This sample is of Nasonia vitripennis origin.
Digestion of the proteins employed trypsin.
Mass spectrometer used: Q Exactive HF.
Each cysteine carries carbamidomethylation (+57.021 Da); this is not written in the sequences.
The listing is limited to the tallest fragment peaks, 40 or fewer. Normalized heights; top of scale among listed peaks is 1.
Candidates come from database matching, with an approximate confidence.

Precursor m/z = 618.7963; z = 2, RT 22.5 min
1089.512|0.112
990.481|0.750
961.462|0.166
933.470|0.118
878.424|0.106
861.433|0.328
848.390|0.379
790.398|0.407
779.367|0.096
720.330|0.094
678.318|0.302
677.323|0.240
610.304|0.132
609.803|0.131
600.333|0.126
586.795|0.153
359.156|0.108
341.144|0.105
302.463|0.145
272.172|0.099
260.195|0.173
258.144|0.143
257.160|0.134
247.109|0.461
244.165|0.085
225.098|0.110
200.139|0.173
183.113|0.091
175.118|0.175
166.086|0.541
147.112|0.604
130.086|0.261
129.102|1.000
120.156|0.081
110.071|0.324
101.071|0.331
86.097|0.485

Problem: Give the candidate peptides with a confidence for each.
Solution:
1) VM(ox)EALNTAESR, probability 99%

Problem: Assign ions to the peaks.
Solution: L/I immonium = 86.097; y1 = 175.118; b2-64 = 183.113; b2 = 247.109; precursor-64(2+) = 586.795; y6 = 677.323; y7 = 790.398; y8 = 861.433; y9 = 990.481

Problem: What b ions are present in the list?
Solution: b2.